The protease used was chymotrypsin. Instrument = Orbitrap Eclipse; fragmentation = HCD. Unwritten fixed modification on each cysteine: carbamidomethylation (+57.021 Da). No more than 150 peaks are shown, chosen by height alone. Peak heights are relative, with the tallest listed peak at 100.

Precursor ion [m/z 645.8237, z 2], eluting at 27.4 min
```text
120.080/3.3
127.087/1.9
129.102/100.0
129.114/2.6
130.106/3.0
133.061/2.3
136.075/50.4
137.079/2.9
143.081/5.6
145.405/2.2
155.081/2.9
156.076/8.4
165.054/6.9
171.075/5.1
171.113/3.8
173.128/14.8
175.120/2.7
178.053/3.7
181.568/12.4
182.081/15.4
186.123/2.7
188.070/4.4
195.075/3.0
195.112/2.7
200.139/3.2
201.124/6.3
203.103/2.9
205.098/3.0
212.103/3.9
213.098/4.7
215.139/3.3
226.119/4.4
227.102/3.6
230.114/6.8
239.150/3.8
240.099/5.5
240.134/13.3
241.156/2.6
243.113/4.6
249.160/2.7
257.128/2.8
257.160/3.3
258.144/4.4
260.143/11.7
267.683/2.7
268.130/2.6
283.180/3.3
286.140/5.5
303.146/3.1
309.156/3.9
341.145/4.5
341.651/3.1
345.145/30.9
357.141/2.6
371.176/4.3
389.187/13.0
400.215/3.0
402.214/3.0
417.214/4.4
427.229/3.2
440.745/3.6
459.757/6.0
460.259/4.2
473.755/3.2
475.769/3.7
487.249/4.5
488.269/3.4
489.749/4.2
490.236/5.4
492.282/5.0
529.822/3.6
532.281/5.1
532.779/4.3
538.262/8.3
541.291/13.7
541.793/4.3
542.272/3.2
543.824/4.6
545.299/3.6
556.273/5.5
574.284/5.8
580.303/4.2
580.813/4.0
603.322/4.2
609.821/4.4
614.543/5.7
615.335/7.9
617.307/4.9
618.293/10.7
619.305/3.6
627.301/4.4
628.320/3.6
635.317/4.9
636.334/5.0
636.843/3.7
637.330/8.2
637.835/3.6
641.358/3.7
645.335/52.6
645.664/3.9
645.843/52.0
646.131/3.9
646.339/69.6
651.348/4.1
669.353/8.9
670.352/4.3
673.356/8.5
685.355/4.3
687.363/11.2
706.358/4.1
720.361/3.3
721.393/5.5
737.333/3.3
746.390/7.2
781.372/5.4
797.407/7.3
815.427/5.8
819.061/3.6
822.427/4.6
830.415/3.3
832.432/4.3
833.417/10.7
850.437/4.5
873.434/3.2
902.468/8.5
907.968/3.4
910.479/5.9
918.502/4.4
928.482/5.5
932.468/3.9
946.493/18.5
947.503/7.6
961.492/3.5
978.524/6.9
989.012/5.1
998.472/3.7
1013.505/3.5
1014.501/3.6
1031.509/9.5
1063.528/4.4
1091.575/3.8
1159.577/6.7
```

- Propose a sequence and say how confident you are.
  MKETQKSIYY
Match confidence: 99%

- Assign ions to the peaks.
  imm Y (136.08) | imm Y M+1 (137.08) | y1 (182.08) | b2-NH3 (243.11) | b2 (260.14) | y2 (345.15) | b3-H2O (371.18) | b3 (389.19) | b7^2 (417.21) | b8^2 (473.76) | int. KETQ (487.25) | b4 (490.24) | int. KSIY (492.28) | y9^2 (580.30) | b5 (618.29) | y5 (673.36) | b6 (746.39) | b7 (833.42) | y7 (902.47) | b8-H2O (928.48) | b8 (946.49) | b8 M+1 (947.50) | y8-H2O (1013.51) | y8-H2O M+1 (1014.50) | y8 (1031.51) | b9-H2O (1091.58)